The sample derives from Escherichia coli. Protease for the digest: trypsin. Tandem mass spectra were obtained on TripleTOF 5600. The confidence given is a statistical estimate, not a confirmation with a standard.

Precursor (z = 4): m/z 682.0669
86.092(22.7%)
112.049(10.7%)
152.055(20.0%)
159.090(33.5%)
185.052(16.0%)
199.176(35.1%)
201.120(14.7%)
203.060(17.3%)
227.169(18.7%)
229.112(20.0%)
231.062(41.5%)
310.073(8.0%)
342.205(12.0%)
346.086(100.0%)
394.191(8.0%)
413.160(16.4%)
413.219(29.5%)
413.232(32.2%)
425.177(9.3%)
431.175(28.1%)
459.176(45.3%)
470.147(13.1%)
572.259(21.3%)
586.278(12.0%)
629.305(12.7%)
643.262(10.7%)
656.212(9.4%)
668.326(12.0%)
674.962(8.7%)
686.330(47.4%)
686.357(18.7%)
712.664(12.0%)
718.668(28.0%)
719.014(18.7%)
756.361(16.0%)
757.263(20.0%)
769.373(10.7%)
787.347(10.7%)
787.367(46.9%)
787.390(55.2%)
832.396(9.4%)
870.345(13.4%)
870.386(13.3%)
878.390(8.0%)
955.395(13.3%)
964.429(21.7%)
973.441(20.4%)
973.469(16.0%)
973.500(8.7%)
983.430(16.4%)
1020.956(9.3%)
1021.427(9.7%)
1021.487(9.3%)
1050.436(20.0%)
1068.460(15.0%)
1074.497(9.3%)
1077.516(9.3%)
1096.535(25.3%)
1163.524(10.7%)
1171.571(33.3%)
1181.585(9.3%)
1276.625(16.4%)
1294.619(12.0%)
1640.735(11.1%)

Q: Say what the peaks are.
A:
- 346.086: b3
- 686.330: y6
- 787.367: y7
- 459.176: b4
- 231.062: b2
- 159.090: imm. W
- 1171.571: y10
- 413.232: y3
- 718.668: y19^3+
- 572.259: b5
- 973.441: y8
- 756.361: y20^3+
- 955.395: y17-18^2+
- 470.147: int(DHGC[+57.0215])
- 629.305: y5
- 342.205: int(DIL)
- 586.278: y10^2+
- 668.326: y6-18
- 643.262: y17^3+
- 769.373: y7-18
- 832.396: y22^3+
- 425.177: int(TADH)
- 1020.956: y18^2+
- 1074.497: y9
- 1181.585: y21-18^2+
- 394.191: y7^2+

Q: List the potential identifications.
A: DDDILILTADHGC[+57.0215]DPTWTGTDHTR
P(correct): 0.99
Alternatives: -

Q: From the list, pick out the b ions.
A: b2, b3, b4 and b5.